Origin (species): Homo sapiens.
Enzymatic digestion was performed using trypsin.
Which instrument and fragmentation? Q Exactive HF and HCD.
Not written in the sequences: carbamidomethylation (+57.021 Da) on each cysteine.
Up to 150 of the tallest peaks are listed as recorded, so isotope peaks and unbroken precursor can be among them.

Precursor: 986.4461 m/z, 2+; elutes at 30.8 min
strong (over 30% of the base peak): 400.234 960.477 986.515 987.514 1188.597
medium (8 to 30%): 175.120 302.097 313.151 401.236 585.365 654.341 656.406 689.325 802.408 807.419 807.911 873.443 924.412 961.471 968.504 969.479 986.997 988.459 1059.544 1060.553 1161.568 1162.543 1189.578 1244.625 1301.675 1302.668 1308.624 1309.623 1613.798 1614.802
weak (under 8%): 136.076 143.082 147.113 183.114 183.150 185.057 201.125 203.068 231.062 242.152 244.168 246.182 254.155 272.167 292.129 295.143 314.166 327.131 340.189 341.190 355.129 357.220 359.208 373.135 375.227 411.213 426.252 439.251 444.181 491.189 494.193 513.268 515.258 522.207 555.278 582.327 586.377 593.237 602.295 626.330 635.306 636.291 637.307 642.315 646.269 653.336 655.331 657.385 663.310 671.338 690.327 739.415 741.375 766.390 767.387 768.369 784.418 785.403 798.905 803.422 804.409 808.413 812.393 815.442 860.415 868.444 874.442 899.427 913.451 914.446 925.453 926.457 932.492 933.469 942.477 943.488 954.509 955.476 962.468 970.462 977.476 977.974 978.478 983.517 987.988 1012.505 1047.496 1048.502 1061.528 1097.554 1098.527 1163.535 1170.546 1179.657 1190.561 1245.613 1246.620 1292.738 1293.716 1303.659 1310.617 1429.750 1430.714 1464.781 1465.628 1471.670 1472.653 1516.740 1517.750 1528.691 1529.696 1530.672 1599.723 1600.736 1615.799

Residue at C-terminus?
Lysine, K.

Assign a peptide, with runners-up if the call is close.
AAN[Deamidated]DAGYFNDEM[Oxidation]APIEVK [98%]

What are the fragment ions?
585.365 is y5, 1308.624 is y11, 1161.568 is y10, 1309.623 is y11 isotope, 656.406 is y6, 1244.625 is y11-CH4SO, 302.097 is int. AN[Deamidated]D, 373.135 is b4, 803.422 is y7, 147.113 is y1, 246.182 is y2, 340.189 is int. PIE, 136.076 is Y immonium, 1047.496 is y9, 1097.554 is y10-CH4SO, 932.492 is y8, 375.227 is y3, 1528.691 is y13, 357.220 is y3-H2O, 1529.696 is y13 isotope, 143.082 is b2, 1310.617 is y11 2nd isotope, 292.129 is int. AGY, 515.258 is y9-H2O²⁺, 355.129 is b4-H2O, 1471.670 is y12, 1599.723 is y14, 444.181 is b5, 1048.502 is y9 isotope, 1600.736 is y14 isotope

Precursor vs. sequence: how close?
The m/z should be 986.4357 in theory, so the error is +10.6 ppm.

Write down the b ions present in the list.
b2, b4 and b5.

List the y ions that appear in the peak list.
y1, y2, y3, y5, y6, y7, y8, y9, y10, y11, y12, y13 and y14.

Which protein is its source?
3-ketoacyl-CoA thiolase, mitochondrial (ACAA2, P42765), residues 192 to 209.